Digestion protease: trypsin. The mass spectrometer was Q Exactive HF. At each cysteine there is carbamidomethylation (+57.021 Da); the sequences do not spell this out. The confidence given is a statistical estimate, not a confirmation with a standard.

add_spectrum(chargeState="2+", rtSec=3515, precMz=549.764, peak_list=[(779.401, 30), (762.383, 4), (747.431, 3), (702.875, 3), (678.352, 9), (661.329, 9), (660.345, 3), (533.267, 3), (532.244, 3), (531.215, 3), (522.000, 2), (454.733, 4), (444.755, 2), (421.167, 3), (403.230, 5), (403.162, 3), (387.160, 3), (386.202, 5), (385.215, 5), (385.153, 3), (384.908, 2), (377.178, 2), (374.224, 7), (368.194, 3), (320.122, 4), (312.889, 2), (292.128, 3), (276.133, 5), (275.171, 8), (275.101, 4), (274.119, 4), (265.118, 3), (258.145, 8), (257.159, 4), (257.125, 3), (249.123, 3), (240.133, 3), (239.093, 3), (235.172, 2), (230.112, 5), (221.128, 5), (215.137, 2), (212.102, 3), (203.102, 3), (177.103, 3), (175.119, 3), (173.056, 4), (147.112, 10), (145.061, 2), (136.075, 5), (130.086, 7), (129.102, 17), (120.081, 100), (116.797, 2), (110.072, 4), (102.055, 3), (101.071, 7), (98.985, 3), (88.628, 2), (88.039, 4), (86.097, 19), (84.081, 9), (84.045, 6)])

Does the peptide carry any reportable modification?
The answer is no.

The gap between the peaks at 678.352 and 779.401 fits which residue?
Between the peaks lies a gap of 101.049, matching threonine (T), for which the residue mass is 101.048.

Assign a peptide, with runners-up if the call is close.
DGFTQFQQK
Chance of being right: 0.99

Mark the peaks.
| m/z | ion |
|---|---|
| 147.112 | y1 +K |
| 275.171 | y2 +Q |
| 403.230 | y3 +Q |
| 678.352 | y5 +QF |
| 779.401 | y6 +T |
| 173.056 | b2 +DG |
| 320.122 | b3 +F |
| 421.167 | b4 +T |
| 129.102 | y1-H2O |
| 130.086 | y1-NH3 |
| 257.159 | y2-H2O |
| 258.145 | y2-NH3 |
| 385.215 | y3-H2O |
| 386.202 | y3-NH3 |
| 533.267 | y4-NH3 |
| 661.329 | y5-NH3 |
| 762.383 | y6-NH3 |
| 454.733 | y7-H2O++ |
| 403.162 | b4-H2O |
| 531.215 | b5-H2O |
| 88.039 | a1 |
| 145.061 | a2 |
| 292.128 | a3 |
| 212.102 | int. TQ-H2O |
| 221.128 | int. FT-CO |
| 230.112 | int. TQ |
| 249.123 | int. FT |
| 257.125 | int. QQ |
| 276.133 | int. QF |
| 377.178 | int. FTQ |
| 84.045 | imm(Q-NH3) |
| 84.081 | imm(K-NH3) |
| 101.071 | imm(Q) |
| 120.081 | imm(F) |

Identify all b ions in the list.
b2, b3 and b4.

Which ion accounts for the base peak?
The signal at m/z 120.081 is annotated imm(F): the immonium ion of phenylalanine.

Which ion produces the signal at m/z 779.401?
That's y6 at m/z 779.401, in other words the last 6 residues (TQFQQK), charge 1+.

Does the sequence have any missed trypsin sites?
None.